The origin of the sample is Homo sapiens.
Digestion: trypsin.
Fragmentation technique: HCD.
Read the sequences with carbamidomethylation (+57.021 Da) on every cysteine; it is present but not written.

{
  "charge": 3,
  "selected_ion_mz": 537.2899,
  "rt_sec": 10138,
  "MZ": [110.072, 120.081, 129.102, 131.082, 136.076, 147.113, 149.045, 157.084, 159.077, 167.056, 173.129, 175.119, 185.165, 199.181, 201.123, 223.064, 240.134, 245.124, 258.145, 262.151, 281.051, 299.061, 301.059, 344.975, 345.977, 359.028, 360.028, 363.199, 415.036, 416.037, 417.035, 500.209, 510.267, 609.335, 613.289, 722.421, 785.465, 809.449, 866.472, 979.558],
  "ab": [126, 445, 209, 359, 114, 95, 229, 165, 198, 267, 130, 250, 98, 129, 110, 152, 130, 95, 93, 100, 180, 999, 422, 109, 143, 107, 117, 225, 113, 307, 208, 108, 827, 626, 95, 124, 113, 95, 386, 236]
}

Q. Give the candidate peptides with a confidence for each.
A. SATGNSILGSLVFTSR, 0.99

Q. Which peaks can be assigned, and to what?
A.
| m/z | ion |
|---|---|
| 120.081 | imm(F) |
| 131.082 | a2 |
| 159.077 | b2 |
| 173.129 | int. SI-28 |
| 175.119 | y1 |
| 201.123 | int. SI |
| 240.134 | int. LGS-18 |
| 245.124 | y2-17 |
| 258.145 | int. LGS |
| 262.151 | y2 |
| 363.199 | y3 |
| 500.209 | b6-18 |
| 510.267 | y4 |
| 609.335 | y5 |
| 613.289 | b7-18 |
| 722.421 | y6 |
| 809.449 | y7 |
| 866.472 | y8 |
| 979.558 | y9 |